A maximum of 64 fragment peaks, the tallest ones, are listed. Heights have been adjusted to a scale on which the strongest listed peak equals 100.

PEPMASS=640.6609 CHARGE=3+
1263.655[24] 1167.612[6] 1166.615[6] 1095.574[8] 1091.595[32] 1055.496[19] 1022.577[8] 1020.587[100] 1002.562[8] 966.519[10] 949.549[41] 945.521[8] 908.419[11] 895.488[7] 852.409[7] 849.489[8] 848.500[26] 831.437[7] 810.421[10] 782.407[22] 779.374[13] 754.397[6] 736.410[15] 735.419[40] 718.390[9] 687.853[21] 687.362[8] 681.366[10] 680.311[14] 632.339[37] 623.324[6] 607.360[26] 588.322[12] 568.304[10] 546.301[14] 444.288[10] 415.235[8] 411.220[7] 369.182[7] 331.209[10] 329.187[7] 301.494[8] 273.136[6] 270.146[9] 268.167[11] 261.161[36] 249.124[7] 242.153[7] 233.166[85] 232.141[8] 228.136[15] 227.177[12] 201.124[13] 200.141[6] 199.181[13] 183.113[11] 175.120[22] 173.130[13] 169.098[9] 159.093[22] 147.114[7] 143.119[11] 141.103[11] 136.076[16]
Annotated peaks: y1+ +R at 175.120, y4+ +NWI at 588.322, y5+ +H[Carbamidomethyl] at 782.407, y6+ +I at 895.488, y7+ +A at 966.519, y8+ +E at 1095.574, y9+ +A at 1166.615, y10+ +P at 1263.655, y10++ at 632.339, b2+ +IN at 228.136, y10-H2O++ at 623.324, y11-H2O++ at 687.362, y11-NH3++ at 687.853, a2+ at 200.141, W immonium at 159.093, y9+ isotope at 1167.612
Putative peptide: INWDQPAEAIH[Carbamidomethyl]NWIR, 90%
Calculated monoisotopic mass: 1918.9438 Da
Explained intensity: 23%
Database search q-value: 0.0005
Protein match: Cytosolic 10-formyltetrahydrofolate dehydrogenase (ALDH1L1, O75891)
Position in protein: 211-225
Measured neutral mass: 1918.961 Da

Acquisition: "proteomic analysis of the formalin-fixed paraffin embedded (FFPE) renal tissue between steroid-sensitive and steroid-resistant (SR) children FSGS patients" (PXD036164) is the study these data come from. Sample species: Homo sapiens. Sample conditions: material: kidney biopsy, formalin-fixed paraffin-embedded; clinical group: focal segmental glomerulosclerosis (children). Digested with trypsin. Instrument: Q Exactive HF, HCD.